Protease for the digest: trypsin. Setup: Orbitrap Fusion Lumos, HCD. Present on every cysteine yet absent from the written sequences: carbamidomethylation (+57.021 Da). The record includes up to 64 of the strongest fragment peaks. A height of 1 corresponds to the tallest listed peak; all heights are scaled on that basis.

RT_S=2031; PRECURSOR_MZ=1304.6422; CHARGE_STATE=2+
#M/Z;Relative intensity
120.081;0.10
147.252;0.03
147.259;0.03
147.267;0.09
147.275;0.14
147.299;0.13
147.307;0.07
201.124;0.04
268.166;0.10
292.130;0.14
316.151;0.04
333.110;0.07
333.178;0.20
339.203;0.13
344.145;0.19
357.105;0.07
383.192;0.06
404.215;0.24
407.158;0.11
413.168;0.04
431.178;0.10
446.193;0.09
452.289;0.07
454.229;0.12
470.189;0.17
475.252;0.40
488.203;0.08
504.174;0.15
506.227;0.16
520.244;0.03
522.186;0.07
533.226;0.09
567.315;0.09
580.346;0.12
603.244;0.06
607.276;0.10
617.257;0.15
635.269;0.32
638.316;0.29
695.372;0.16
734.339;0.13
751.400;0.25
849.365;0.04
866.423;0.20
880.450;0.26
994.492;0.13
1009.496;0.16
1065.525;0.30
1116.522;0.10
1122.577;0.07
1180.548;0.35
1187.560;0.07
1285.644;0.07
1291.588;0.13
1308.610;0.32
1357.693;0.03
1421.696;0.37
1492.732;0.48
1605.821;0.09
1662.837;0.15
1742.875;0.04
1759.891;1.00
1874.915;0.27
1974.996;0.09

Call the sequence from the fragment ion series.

Neutral mass 2607.270 Da (precursor m/z 1304.6422, 2+).

y series read C-terminus first; origin at water plus a proton (19.018):
y? 333.178: +314.160 = a gap that fits K + W (order open)
y? 404.215: +71.037 = A
y? 475.252: +71.037 = A
y? 638.316: +163.064 = Y
y? 751.400: +113.084 = L/I
y? 866.423: +115.023 = D
y? 994.492: +128.069 = Q
y? 1065.525: +71.033 = A
y? 1180.548: +115.023 = D
y? 1308.610: +128.062 = Q
y? 1421.696: +113.086 = L/I
y? 1492.732: +71.036 = A
y? 1605.821: +113.089 = L/I
y? 1662.837: +57.016 = G
y? 1759.891: +97.054 = P
y? 1874.915: +115.024 = D
Mass difference, last y ion to MH+: 733.36 = a gap (residues unknown)

b series, N-terminal end first, starting from the mass of a proton (1.007):
b? 344.145: +343.138 = a gap (residues unknown)
b? 431.178: +87.033 = S
b? 488.203: +57.025 = G
b? 635.269: +147.066 = F
b? 734.339: +99.070 = V
b? 849.365: +115.026 = D
b? 1116.522: +267.157 = a gap (residues unknown)
b? 1187.560: +71.038 = A

Partial sequence: <gap 343.138>SGFVDPGLALQDAQDLYAA<gap 314.160>. Read L as L or I.

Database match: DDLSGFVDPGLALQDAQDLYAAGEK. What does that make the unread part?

343.138 Da is DDL, whose residues add up to 343.138.
314.160 Da is GEK, whose residues add up to 314.159.
Calculated mass 2607.234 Da; observed 2607.270 Da.

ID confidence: 0.90
Peak annotations: 333.178 is y_3 | 404.215 is y_4 | 475.252 is y_5 | 638.316 is y_6 | 751.400 is y_7 | 866.423 is y_8 | 994.492 is y_9 | 1065.525 is y_10 | 1180.548 is y_11 | 1308.610 is y_12 | 1421.696 is y_13 | 1492.732 is y_14 | 1605.821 is y_15 | 1662.837 is y_16 | 1759.891 is y_17 | 880.450 is y_17++ | 1874.915 is y_18 | 344.145 is b_3 | 431.178 is b_4 | 488.203 is b_5 | 635.269 is b_6 | 734.339 is b_7 | 849.365 is b_8 | 1116.522 is b_11 | 1187.560 is b_12 | 1291.588 is y_12-NH3 | 1742.875 is y_17-NH3 | 413.168 is b_4-H2O | 470.189 is b_5-H2O | 617.257 is b_6-H2O | 316.151 is a_3 | 607.276 is a_6 | 201.124 is int. LS | 268.166 is int. PGL | 292.130 is int. SGF | 339.203 is int. PGLA | 383.192 is int. DPGL | 452.289 is int. PGLAL | 520.244 is int. QDLY | 580.346 is int. PGLALQ | 120.081 is immonium F